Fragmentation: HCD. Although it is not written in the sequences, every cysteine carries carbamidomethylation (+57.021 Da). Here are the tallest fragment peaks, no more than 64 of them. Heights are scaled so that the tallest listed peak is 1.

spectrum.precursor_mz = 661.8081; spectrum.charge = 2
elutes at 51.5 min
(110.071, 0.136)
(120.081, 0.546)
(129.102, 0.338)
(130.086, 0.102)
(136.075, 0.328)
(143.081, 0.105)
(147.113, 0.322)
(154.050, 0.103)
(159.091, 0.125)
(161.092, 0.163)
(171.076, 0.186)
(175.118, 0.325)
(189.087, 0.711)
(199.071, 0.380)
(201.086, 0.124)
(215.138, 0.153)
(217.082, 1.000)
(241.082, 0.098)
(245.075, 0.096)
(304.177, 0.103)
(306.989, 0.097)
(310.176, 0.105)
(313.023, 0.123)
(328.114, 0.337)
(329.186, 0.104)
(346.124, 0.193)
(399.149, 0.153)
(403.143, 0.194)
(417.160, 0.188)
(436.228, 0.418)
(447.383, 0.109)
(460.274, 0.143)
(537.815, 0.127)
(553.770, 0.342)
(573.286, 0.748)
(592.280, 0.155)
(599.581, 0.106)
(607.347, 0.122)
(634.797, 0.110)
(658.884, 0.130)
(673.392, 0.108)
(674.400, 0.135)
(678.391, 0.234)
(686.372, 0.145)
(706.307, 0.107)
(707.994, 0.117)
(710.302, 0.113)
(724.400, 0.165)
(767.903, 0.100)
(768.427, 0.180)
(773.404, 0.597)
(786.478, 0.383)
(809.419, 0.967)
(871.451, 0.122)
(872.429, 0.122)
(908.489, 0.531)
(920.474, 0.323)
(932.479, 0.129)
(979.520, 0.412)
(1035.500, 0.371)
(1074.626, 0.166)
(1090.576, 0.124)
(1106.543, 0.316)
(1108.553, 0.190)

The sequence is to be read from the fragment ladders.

For precursor m/z 661.8081 and charge 2+: neutral mass 1321.602 Da.

Take water plus a proton (19.018) as the start and read the y series from the C-terminus:
y1 175.118: +156.100 = R
y3 436.228: +261.110 = a gap consistent with F + N
y4 573.286: +137.058 = H
y5 686.372: +113.086 = L/I
y6 773.404: +87.032 = S
y7 920.474: +147.070 = F
y8 1035.500: +115.026 = D
y9 1106.543: +71.043 = A
Intact peptide (MH+) less the final y ion: 216.07 = a gap consistent with D + T, or E + S

Reading the b ions from the N-terminus, with a proton (1.007) as the start:
b2 217.082: +216.075 = a gap consistent with D + T, or E + S
b 403.143: +186.061 = a gap consistent with W, or A + D, or E + G

The steps fix <gap 216.075>ADFSLH<gap 261.110>R, where a mass stands for residues that they leave open. L is written for L/I.

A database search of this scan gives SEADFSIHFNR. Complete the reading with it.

216.075 Da is SE, whose residues add up to 216.075.
261.110 Da is FN, whose residues add up to 261.111.
Its calculated mass is 1321.605 Da, and the precursor gives 1321.602.

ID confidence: 99%
Annotation: imm(H) (110.071), imm(F) (120.081), y1 (175.118), a2 (189.087), b2-H2O (199.071), int(EA) (201.086), b2 (217.082), b4 (403.143), y3 (436.228), y9^2 (553.770), y4 (573.286), y5 (686.372), y6 (773.404), y7 (920.474), y8 (1035.500), y9 (1106.543)